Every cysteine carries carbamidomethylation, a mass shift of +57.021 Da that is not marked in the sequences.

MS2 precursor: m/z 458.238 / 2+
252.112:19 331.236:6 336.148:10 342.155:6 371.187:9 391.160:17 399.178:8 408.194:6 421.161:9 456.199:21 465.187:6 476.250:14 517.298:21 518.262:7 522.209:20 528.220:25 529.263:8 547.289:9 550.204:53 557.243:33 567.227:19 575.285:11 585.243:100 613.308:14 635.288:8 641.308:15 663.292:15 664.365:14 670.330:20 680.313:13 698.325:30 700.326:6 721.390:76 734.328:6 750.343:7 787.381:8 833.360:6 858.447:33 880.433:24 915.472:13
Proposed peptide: GHGFGELAK
Estimated confidence: 0.99
Modified residues: none | Formula: C41H62N12O12 | Calculated mass: 914.4610 Da | Matched intensity: 60% | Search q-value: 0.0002 | Order not fixed by the main ion series: A8-K9
Fragment ions:
y(3): 331.236
y(5): 517.298
y(6): 664.365
y(7): 721.390
y(8): 858.447
b(3): 252.112
b(4): 399.178
b(5): 456.199
b(6): 585.243
b(7): 698.325
b(6)-18: 567.227
b(7)-18: 680.313
a(6): 557.243
a(7): 670.330
parent: 915.472
int(HGF): 342.155
int(GFGE): 391.160

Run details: Digestion enzyme: trypsin. Acquisition instrument: timsTOF Pro.